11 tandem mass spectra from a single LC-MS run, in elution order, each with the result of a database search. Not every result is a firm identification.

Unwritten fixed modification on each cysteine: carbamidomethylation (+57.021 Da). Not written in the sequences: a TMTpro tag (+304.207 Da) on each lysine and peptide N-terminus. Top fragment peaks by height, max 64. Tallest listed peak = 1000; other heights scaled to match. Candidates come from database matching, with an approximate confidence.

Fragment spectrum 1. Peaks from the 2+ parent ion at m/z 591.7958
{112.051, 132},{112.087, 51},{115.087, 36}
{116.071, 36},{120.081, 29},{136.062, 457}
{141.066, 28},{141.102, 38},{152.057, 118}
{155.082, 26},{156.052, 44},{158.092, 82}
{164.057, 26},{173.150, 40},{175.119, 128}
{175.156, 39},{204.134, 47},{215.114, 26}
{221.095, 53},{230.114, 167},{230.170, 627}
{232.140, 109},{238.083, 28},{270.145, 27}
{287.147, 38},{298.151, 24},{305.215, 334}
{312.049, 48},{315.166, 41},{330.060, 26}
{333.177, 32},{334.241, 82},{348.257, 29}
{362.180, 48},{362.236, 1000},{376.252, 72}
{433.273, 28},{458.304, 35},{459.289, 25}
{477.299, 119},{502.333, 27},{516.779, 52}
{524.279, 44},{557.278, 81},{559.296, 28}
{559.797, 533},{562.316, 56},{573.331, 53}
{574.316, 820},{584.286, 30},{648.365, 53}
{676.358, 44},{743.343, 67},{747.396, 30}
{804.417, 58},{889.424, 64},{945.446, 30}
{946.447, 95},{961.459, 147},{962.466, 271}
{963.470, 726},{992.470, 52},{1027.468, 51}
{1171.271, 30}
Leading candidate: AGENAGM(ox)GR 90%
Formula: C40[13C]7H80N14[15N]2O17S
Calculated mass: 1181.5784 Da
Intensity explained: 23%
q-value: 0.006
Source protein: EMILIN-2 (EMILIN2, Q9BXX0)
Assigned peaks: 559.797 [precursor-CH4SO++] | 305.215 [whole tag] | 175.119 [y1] | 232.140 [y2] | 158.092 [y1-NH3] | 557.278 [y6-CH4SO] | 376.252 [b1] | 743.343 [y8-CH4SO] | 804.417 [b6] | 562.316 [b3] | 648.365 [a4] | 112.087 [R-NH3 immonium] | 676.358 [b4] | 747.396 [b5] | 348.257 [a1] | 433.273 [b2] | 215.114 [y2-NH3]

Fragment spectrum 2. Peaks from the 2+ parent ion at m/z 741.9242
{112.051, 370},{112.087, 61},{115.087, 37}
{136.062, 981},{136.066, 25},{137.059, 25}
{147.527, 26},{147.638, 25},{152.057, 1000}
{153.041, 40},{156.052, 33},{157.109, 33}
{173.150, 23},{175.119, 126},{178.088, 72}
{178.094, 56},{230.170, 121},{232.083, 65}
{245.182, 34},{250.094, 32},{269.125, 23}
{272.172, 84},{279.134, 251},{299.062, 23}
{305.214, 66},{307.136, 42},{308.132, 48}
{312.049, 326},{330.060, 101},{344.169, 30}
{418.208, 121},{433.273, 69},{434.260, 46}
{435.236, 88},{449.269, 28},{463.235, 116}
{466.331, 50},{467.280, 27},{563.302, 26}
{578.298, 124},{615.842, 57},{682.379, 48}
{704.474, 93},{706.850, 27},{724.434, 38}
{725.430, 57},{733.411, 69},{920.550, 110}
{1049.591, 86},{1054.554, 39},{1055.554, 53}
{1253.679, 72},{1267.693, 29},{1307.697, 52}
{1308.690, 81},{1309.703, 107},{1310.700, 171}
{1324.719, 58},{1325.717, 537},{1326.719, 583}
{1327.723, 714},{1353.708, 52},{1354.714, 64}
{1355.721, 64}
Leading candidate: EESEKPR 90%
Formula: C51[13C]14H109N13[15N]4O21
Calculated mass: 1481.8335 Da
Intensity explained: 10%
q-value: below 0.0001
Source protein: Chromobox protein homolog 1 (CBX1, P83916)
Assigned peaks: 175.119 [y1] | 920.550 [y5] | 704.474 [y3] | 1049.591 [y6] | 272.172 [y2] | 733.411 [precursor-NH3++] | 305.214 [whole tag] | 112.087 [R-NH3 immonium] | 434.260 [b1] | 157.109 [y1-H2O] | 563.302 [b2]

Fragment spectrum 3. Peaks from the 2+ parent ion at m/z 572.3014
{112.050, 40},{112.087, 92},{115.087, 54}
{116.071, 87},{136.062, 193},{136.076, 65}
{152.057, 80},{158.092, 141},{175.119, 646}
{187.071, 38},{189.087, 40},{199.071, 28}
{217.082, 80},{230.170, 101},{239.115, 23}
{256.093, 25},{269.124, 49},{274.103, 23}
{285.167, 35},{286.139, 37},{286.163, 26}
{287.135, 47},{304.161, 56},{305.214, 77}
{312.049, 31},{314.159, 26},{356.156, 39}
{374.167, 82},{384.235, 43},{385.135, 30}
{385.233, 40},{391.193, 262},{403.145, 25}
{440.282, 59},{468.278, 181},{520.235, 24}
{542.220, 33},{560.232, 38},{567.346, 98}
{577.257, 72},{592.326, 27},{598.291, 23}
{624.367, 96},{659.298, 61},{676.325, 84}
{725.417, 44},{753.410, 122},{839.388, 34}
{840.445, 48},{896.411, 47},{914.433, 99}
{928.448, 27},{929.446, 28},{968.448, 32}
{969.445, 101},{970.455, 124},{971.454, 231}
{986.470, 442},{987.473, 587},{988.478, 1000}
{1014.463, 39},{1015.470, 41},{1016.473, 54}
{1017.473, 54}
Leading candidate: YVGESER 99%
Formula: C43[13C]7H79N11[15N]2O17
Calculated mass: 1142.5892 Da
Intensity explained: 38%
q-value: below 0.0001
Assigned peaks: 175.119 [y1] | 391.193 [y3] | 468.278 [b1] | 158.092 [y1-NH3] | 753.410 [b4] | 567.346 [b2] | 624.367 [b3] | 112.087 [R-NH3 immonium] | 676.325 [y6] | 374.167 [y3-NH3] | 305.214 [whole tag] | 577.257 [y5] | 136.076 [Y immonium] | 659.298 [y6-NH3] | 440.282 [a1] | 304.161 [y2] | 840.445 [b5] | 287.135 [y2-NH3] | 725.417 [a4] | 560.232 [y5-NH3] | 286.139 [int. VGE] | 256.093 [int. GES-H2O] | 403.145 [int. GESE] | 520.235 [y4] | 274.103 [int. GES]

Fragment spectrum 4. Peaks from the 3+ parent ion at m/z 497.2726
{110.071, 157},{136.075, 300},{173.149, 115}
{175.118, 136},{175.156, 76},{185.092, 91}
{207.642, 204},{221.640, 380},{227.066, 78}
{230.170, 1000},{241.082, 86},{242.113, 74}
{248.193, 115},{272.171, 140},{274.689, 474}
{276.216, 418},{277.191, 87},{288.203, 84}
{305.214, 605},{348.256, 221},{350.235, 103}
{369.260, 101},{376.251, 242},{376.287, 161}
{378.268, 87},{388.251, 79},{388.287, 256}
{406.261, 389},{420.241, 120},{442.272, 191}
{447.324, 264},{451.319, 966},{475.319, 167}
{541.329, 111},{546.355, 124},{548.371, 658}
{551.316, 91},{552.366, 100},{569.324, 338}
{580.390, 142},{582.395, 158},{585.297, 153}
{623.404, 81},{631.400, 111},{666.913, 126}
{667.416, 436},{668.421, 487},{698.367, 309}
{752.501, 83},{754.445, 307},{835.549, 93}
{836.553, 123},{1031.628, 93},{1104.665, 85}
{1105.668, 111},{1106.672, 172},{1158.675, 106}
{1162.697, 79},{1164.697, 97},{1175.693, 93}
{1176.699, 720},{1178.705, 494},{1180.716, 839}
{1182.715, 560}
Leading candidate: TYEEDPK 95%
Formula: C54[13C]14H106N10[15N]4O22
Calculated mass: 1488.7957 Da
Intensity explained: 28%
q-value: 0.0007
Source protein: ATP-dependent RNA helicase DHX29 (DHX29, Q7Z478)
Assigned peaks: 451.319 [y1] | 548.371 [y2] | 305.214 [whole tag] | 274.689 [y2++] | 406.261 [b1] | 569.324 [b2] | 698.367 [b3] | 136.075 [Y immonium] | 541.329 [a2] | 551.316 [b2-H2O] | 378.268 [a1]

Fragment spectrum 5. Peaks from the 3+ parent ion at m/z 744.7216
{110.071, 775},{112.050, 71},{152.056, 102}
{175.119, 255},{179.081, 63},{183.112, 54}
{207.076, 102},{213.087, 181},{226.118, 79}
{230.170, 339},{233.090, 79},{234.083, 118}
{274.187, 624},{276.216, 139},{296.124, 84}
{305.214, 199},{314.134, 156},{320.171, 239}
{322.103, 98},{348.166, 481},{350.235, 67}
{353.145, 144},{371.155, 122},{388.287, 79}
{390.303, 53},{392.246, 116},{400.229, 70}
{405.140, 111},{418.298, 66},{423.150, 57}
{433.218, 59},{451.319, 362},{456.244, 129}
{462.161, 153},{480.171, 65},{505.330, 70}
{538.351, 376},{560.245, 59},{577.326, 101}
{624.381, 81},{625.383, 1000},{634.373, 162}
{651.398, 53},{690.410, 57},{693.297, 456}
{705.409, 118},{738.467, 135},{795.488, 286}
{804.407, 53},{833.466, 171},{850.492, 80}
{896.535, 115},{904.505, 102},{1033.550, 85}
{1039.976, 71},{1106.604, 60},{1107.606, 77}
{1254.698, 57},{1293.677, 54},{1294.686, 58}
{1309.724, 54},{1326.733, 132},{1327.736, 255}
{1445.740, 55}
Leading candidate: QGSITSPQANEQSVTPQR 60%
Assigned peaks: 175.119 [y1] | 305.214 [whole tag] | 577.326 [b3] | 400.229 [y3] | 690.410 [b4]

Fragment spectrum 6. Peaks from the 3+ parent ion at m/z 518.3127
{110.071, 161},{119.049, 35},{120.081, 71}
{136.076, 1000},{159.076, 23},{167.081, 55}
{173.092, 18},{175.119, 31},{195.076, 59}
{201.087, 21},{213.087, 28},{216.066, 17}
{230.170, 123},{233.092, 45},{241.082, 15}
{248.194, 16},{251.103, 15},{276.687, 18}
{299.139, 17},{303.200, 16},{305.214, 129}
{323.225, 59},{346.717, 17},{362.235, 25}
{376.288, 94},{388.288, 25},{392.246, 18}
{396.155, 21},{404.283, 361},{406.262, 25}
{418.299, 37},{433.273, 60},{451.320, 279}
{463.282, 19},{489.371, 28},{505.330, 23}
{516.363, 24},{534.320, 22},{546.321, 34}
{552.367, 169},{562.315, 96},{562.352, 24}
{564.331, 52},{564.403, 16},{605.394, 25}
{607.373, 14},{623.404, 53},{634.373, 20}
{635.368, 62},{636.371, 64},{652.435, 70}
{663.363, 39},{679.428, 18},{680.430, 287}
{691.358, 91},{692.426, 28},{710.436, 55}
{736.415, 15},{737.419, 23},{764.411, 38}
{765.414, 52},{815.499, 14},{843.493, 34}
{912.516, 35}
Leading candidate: VLYYSATK 99%
Formula: C61[13C]14H119N11[15N]4O19
Calculated mass: 1551.9158 Da
Intensity explained: 63%
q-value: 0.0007
Source protein: DNA (cytosine-5)-methyltransferase 1 (DNMT1, P26358)
Assigned peaks: 136.076 [Y immonium] | 404.283 [b1] | 680.430 [b3] | 451.320 [y1] | 552.367 [y2] | 305.214 [whole tag] | 376.288 [a1] | 652.435 [a3] | 710.436 [y4] | 623.404 [y3] | 233.092 [int. YS-H2O] | 912.516 [b5-H2O] | 843.493 [b4] | 692.426 [y4-H2O] | 489.371 [a2] | 605.394 [y3-H2O] | 159.076 [int. SA] | 173.092 [int. AT] | 276.687 [y2++] | 346.717 [y4-H2O++] | 303.200 [y3-H2O++] | 251.103 [int. YS] | 815.499 [a4]

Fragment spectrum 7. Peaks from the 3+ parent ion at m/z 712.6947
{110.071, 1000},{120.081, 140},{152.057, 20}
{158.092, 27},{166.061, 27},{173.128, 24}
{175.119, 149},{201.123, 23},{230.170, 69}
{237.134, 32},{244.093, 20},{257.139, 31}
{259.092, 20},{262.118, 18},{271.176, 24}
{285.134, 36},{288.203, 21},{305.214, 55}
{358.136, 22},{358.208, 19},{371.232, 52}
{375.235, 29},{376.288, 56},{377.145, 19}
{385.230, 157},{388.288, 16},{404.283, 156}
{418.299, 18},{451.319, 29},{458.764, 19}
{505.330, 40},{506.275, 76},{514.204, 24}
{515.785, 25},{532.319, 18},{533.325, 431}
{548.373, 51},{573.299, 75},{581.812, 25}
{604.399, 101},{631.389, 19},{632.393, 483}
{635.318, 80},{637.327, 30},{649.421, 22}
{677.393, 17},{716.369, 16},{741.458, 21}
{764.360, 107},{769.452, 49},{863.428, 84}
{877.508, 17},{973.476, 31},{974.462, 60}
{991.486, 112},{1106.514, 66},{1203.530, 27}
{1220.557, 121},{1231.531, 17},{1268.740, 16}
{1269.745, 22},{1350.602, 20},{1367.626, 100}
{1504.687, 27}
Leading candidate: VEVHFNDQVEEMSIR 99%
Formula: C86[13C]7H147N23[15N]2O30S
Calculated mass: 2135.0642 Da
Intensity explained: 90%
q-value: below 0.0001
Source protein: Tubulin-specific chaperone cofactor E-like protein (TBCEL, Q5QJ74)
Assigned peaks: 110.071 [H immonium] | 632.393 [b3] | 533.325 [b2] | 385.230 [b4++] | 404.283 [b1] | 175.119 [y1] | 120.081 [F immonium] | 1220.557 [y10] | 991.486 [y8] | 764.360 [y6] | 604.399 [a3] | 1367.626 [y11] | 863.428 [y7] | 635.318 [y5] | 506.275 [y4] | 573.299 [b7++] | 1106.514 [y9] | 974.462 [y8-NH3] | 376.288 [a1] | 305.214 [whole tag] | 769.452 [b4] | 505.330 [a2] | 285.134 [int. HF] | 237.134 [int. VH] | 973.476 [y8-H2O] | 257.139 [int. HF-CO] | 637.327 [b8++] | 375.235 [y3] | 1203.530 [y10-NH3] | 158.092 [y1-NH3] | 1504.687 [y12] | 515.785 [b6++] | 271.176 [y2-NH3] | 514.204 [int. HFND] | 173.128 [int. SI-CO] | 201.123 [int. SI] | 358.136 [int. NDQ] | 741.458 [a4] | 288.203 [y2] | 244.093 [int. DQ] | 259.092 [int. EE] | 1350.602 [y11-NH3] | 377.145 [int. FND] | 358.208 [y3-NH3] | 458.764 [b5++] | 262.118 [int. FN]

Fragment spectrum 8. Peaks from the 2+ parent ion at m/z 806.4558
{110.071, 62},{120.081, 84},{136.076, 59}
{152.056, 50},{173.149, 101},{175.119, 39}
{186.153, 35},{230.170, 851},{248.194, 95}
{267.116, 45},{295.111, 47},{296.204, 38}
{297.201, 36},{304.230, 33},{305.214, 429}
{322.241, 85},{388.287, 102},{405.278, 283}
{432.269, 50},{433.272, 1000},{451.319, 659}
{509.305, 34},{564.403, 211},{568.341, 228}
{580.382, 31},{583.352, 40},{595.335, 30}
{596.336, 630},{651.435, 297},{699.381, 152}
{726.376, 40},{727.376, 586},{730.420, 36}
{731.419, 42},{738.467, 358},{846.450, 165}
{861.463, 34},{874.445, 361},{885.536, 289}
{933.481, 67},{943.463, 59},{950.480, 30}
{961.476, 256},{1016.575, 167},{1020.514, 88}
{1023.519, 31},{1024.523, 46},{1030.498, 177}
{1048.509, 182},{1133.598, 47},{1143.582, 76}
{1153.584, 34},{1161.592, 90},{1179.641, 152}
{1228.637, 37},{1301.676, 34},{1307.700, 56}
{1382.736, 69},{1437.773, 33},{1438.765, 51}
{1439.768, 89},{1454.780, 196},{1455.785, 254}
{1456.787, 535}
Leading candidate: QYMFSSLK 99%
Formula: C62[13C]14H120N12[15N]4O19S
Calculated mass: 1610.8987 Da
Intensity explained: 68%
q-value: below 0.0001
Source protein: X-ray repair cross-complementing protein 5 (XRCC5, P13010)
Assigned peaks: 433.272 [b1] | 451.319 [y1] | 596.336 [b2] | 727.376 [b3] | 305.214 [whole tag] | 874.445 [b4] | 738.467 [y4] | 651.435 [y3] | 885.536 [y5] | 405.278 [a1] | 961.476 [b5] | 568.341 [a2] | 564.403 [y2] | 1048.509 [b6] | 1030.498 [b6-H2O] | 1016.575 [y6] | 846.450 [a4] | 1179.641 [y7] | 699.381 [a3] | 1161.592 [b7] | 1020.514 [a6] | 120.081 [F immonium] | 1143.582 [b7-H2O] | 933.481 [a5] | 943.463 [b5-H2O] | 136.076 [Y immonium] | 295.111 [int. YM] | 1133.598 [a7] | 267.116 [int. YM-CO]

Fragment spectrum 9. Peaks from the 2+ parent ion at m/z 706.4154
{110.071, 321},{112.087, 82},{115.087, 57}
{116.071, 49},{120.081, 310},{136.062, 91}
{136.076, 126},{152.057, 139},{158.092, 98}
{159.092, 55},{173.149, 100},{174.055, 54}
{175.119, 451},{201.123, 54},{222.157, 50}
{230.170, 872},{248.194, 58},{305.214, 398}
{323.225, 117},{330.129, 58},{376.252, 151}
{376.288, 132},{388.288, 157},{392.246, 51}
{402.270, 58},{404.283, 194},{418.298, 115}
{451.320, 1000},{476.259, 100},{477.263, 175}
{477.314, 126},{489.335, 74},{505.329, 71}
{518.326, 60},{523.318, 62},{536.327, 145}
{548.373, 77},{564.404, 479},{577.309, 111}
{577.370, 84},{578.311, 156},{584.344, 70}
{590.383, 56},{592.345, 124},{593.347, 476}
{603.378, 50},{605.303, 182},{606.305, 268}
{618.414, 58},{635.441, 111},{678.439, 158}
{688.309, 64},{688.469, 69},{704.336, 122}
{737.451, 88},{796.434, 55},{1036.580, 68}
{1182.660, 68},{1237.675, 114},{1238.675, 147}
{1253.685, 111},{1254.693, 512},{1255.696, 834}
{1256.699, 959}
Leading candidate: AITFLQSATR 90%
Formula: C57[13C]7H107N15[15N]2O18
Calculated mass: 1410.8156 Da
Intensity explained: 15%
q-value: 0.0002
Source protein: Replication factor C subunit 4 (RFC4, P35249)
Assigned peaks: 175.119 [y1] | 305.214 [whole tag] | 120.081 [F immonium] | 376.252 [b1] | 158.092 [y1-NH3] | 737.451 [b4] | 112.087 [R-NH3 immonium] | 489.335 [b2] | 1036.580 [y9] | 590.383 [b3]

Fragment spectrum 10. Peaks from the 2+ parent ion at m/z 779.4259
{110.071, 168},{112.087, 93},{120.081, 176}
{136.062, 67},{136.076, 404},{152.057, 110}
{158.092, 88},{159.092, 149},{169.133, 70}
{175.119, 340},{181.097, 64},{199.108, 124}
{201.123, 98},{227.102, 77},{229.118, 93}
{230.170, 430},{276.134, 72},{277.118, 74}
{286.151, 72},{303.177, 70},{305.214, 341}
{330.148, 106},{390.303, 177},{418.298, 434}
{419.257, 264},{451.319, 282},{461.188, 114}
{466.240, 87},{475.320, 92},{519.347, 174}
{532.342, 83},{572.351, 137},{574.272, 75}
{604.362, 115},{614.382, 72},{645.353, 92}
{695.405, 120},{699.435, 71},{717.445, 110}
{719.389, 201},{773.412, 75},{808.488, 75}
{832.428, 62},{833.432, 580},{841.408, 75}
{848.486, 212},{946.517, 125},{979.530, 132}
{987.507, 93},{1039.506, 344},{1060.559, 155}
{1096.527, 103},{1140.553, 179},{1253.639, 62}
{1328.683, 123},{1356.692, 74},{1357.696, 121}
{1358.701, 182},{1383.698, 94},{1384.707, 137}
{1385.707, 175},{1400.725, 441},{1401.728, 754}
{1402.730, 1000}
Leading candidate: LTPTMMLYAGR 99%
Formula: C63[13C]7H117N15[15N]2O18S2
Calculated mass: 1556.8379 Da
Intensity explained: 33%
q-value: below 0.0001
Source protein: Branched-chain alpha-ketoacid dehydrogenase kinase (BCKDK, O14874)
Assigned peaks: 418.298 [b1] | 136.076 [Y immonium] | 1039.506 [y9] | 305.214 [whole tag] | 175.119 [y1] | 848.486 [b5] | 1140.553 [y10] | 390.303 [a1] | 519.347 [b2] | 979.530 [b6] | 461.188 [int. PTMM] | 717.445 [b4] | 330.148 [int. PTM] | 112.087 [R-NH3 immonium] | 158.092 [y1-NH3] | 466.240 [y4] | 841.408 [y7] | 574.272 [int. PTMML] | 286.151 [y3-NH3] | 699.435 [b4-H2O] | 303.177 [y3]

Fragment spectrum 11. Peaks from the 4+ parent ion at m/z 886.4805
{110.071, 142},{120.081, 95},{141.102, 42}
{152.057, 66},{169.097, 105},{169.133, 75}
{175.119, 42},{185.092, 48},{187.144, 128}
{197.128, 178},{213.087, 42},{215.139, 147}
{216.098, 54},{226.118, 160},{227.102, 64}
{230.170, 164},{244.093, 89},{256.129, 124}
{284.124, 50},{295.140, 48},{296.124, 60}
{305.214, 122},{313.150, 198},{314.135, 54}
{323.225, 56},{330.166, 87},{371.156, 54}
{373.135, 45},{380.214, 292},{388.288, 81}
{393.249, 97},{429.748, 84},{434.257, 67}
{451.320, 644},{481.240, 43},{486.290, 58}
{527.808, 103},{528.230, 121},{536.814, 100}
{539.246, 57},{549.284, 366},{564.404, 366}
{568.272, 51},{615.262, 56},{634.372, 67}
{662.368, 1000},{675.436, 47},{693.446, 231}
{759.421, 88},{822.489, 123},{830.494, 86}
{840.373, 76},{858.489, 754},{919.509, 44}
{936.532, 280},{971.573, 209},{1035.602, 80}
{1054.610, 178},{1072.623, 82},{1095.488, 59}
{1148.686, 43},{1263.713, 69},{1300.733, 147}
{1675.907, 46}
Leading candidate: EDLPVITIDPASPQSPESVDLVNEELK 99%
Formula: C144[13C]14H258N32[15N]4O54
Calculated mass: 3541.8900 Da
Intensity explained: 82%
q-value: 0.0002
Source protein: Sodium/hydrogen exchanger 1 (SLC9A1, P19634)
Assigned peaks: 662.368 [b3] | 858.489 [b5] | 451.320 [y1] | 549.284 [b2] | 564.404 [y2] | 936.532 [y5] | 693.446 [y3] | 971.573 [b6] | 313.150 [int. SPQ] | 197.128 [int. PV] | 1054.610 [b7-H2O] | 226.118 [int. PQ] | 1300.733 [b9] | 215.139 [int. IT] | 187.144 [int. IT-CO] | 256.129 [int. PAS] | 822.489 [y4] | 305.214 [whole tag] | 528.230 [int. PESVD] | 169.097 [int. PA] | 244.093 [int. NE] | 759.421 [b4] | 330.166 [int. TID] | 830.494 [a5] | 1072.623 [b7] | 1035.602 [y6] | 169.133 [int. PV-CO] | 1263.713 [y8] | 434.257 [b1] | 634.372 [a3] | 227.102 [int. PE] | 296.124 [int. SPE-H2O] | 539.246 [int. PQSPE] | 314.135 [int. SPE] | 371.156 [int. DPAS] | 216.098 [int. QS] | 568.272 [int. PASPQS] | 284.124 [int. DPA] | 295.140 [int. SPQ-H2O] | 185.092 [int. SP] | 675.436 [y3-H2O] | 1675.907 [y12] | 373.135 [int. NEE] | 919.509 [y5-NH3] | 481.240 [int. PASPQ] | 1148.686 [y7] | 141.102 [int. PA-CO] | 213.087 [int. DP]

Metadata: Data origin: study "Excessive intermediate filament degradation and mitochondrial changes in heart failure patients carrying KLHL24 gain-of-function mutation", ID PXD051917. The sample derives from Homo sapiens. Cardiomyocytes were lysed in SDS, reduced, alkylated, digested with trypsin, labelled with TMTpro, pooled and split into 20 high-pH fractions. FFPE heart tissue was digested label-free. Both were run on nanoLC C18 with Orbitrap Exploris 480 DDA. The enzyme used for digestion was trypsin. Recorded with HCD fragmentation (instrument: Orbitrap Exploris 480).